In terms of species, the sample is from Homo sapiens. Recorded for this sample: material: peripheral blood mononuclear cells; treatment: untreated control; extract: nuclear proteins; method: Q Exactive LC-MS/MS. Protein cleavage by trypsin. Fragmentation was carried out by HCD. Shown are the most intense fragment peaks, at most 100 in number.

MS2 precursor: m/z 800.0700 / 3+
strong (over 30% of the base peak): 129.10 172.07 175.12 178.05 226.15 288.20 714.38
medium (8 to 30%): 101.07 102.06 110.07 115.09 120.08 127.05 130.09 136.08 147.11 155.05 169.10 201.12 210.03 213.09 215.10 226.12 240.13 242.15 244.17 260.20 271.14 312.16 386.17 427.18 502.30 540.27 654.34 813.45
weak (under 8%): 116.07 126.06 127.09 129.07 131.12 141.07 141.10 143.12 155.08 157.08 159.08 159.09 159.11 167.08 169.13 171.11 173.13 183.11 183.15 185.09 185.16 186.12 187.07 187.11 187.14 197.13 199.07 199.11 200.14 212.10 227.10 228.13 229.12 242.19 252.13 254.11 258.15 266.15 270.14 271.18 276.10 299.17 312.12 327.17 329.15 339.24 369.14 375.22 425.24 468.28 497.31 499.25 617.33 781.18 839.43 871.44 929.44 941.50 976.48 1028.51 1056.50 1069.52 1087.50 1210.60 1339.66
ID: GNVDISAPKIEGEM(+15.99)QVPDVDIR - 99%
PTMs: oxidation on M14; Molecular formula: C101H168N28O37S; Precursor mass error: +1.5 ppm; Share of listed intensity explained: 41%; Precursor neutral mass: 2397.188 Da; Residues whose order the peaks leave open: G1-N2, S6-A7, P8-M14, V19-D20
Ion assignments: 101.07 -> imm Q | 102.06 -> imm E | 155.05 -> b2-NH3 | 172.07 -> b2 | 175.12 -> y1 | 254.11 -> b3-NH3 | 271.14 -> b3 | 271.18 -> y2-NH3 | 288.20 -> y2 | 312.16 -> internal VPD | 329.15 -> internal NVD | 339.24 -> internal PKI | 369.14 -> b4-NH3 | 386.17 -> b4 | 427.18 -> internal PDVD | 468.28 -> internal PKIE | 499.25 -> b5 | 502.30 -> y4 | 540.27 -> internal PDVDI | 617.33 -> y5 | 654.34 -> internal PKIEGE | 714.38 -> y6 | 813.45 -> y7 | 871.44 -> y15^2 | 941.50 -> y8 | 1210.60 -> y11-CH4SO | 1339.66 -> y12-CH4SO